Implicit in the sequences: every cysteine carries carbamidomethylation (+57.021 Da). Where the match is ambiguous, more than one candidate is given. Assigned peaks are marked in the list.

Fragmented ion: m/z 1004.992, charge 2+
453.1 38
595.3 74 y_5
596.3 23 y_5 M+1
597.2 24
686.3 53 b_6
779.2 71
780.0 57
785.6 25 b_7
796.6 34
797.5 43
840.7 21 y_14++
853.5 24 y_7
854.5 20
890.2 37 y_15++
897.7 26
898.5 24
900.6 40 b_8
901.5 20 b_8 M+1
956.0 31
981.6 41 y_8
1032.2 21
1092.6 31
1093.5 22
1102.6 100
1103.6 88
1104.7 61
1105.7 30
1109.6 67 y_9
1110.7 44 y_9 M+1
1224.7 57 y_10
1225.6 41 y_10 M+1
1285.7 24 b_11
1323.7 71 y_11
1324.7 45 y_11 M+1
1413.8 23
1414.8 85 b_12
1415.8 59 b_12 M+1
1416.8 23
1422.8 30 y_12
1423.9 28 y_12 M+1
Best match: VMVEQVVDQKEEPYSTK
Assignment confidence: secure, 99%
PTMs: none; Molecular formula: C87H141N21O31S; Calculated monoisotopic mass: 2007.9823 Da; Share of listed intensity explained: 54%; Backbone bonds with an ion: 10 of 16; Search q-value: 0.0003; Protein: Eukaryotic translation initiation factor 3 subunit B (CHLRE_03g190100v5, A8IRV6); Organism: Chlamydomonas reinhardtii

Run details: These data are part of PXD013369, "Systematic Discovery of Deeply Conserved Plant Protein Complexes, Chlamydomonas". Biological source: Chlamydomonas reinhardtii. Sample details: run type: fraction series; strain: UTEX 2337 (cell wall-less); material: whole cells; extract: nuclear extract (CelLytic PN kit); method: size exclusion fractionation (BioSep-SEC-s4000), Orbitrap Fusion; fraction: 34. Proteins were subjected to digestion with trypsin. The fragment scans are low resolution (about ±0.5 m/z).